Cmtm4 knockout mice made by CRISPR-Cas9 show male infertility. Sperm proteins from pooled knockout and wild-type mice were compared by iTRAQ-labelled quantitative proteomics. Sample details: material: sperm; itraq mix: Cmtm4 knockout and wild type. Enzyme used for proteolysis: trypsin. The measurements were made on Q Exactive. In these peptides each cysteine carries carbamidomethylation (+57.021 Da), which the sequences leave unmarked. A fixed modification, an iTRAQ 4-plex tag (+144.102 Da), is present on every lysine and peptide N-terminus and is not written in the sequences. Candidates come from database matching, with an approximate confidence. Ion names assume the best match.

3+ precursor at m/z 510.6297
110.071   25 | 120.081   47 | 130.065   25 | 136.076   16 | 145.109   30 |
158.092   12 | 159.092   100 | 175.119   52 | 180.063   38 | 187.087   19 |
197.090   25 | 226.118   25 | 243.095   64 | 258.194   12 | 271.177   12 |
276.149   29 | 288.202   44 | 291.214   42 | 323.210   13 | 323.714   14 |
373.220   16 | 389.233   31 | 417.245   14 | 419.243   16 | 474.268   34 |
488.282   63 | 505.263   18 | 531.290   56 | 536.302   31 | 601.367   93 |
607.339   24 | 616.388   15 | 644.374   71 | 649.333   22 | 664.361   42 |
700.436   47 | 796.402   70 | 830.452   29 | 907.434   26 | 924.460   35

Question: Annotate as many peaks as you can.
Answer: [(175.119, "y1 +R"), (288.202, "y2 +L"), (417.245, "y3 +E"), (488.282, "y4 +A"), (601.367, "y5 +L"), (700.436, "y6 +V"), (258.194, "b1 +L"), (474.268, "b3 +TN[+0.9840]"), (531.290, "b4 +G"), (644.374, "b5 +I"), (830.452, "b6 +W"), (158.092, "y1-NH3"), (271.177, "y2-NH3"), (159.092, "Imm-W"), (145.109, "cleaved tag")]

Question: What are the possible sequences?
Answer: LTN[+0.9840]GIWVLAELR (almost certain, 98%)

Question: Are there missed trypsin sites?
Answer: No missed cleavages.

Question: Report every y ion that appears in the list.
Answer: y1, y2, y3, y4, y5 and y6.